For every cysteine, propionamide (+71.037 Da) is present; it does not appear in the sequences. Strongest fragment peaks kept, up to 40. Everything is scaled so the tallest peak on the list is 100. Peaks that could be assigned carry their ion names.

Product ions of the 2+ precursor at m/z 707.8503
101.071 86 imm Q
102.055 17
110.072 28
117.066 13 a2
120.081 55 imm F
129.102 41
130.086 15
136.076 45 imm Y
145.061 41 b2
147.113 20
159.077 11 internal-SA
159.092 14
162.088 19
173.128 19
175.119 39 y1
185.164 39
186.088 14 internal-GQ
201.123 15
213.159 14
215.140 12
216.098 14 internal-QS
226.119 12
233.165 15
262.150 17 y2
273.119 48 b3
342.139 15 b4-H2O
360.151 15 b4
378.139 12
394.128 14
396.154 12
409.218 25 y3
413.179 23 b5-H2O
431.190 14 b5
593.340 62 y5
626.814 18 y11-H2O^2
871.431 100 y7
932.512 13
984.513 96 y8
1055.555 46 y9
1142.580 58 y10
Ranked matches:
1. SGQSALYDALFSR	high, 99%
Theoretical neutral mass: 1413.6888 Da
Mass error: -2.0 ppm
Intensity explained: 72%
Backbone bonds with an ion: 9 of 12
Protein match: E3 SUMO-protein ligase RanBP2 (RANBP2, A0A3Q1LLS4)
Protein positions: 462-474
Taxon: Bos taurus
Measured neutral mass: 1413.686 Da
Order not fixed by the main ion series: S1-G2, Y7-D8, A9-L10

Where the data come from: The biological material was derived from Bos taurus. Sample conditions: strain: German Holstein; material: kidney cortex and medulla; medium: total mixed ration, 15% crude protein. Digestion: trypsin. The experiment used Q Exactive HF as its mass spectrometer.